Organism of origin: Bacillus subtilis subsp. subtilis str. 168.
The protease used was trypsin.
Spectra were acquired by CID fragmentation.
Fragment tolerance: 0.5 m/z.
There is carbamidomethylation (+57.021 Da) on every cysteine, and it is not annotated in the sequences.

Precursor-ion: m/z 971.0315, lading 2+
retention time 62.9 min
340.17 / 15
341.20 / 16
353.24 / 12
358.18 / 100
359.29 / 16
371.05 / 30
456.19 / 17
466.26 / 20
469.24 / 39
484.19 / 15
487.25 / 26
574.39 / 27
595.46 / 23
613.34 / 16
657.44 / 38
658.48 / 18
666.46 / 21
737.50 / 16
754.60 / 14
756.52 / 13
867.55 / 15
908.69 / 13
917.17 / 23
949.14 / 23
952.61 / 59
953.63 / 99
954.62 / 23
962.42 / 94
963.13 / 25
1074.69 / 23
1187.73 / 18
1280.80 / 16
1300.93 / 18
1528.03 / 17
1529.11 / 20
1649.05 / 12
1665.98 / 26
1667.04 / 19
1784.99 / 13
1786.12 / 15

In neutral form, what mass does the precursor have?
With 1.00728 as the proton mass, (m/z − 1.00728) × 2 = 1940.048 Da.

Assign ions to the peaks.
- y10, 1074.69
- y11 +L, 1187.73
- y12 +L, 1300.93
- y14 +QV, 1528.03
- y16 +QE, 1784.99
- b6, 754.60
- b7 +L, 867.55
- b12, 1280.80
- b15 +QQE, 1665.98
- y6-H2O, 756.52
- b6-NH3, 737.50
- b15-NH3, 1649.05
- a5, 613.34
- precursor-H2O²⁺, 962.42
- y14 M+1, 1529.11
- b15 M+1, 1667.04
- y16 M+1, 1786.12

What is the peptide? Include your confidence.
RQEQVLLSGGVIQQETR
Confidence: 0.99
Other contenders: none

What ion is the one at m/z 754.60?
Peak at m/z 754.60, assigned b6: the first 6 residues (RQEQVL), charge 1+.

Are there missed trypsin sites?
Missed cleavages: 1; C-terminal to R1.

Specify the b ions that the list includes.
b6, b7, b12 and b15.

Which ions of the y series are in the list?
y10, y11, y12, y14 and y16.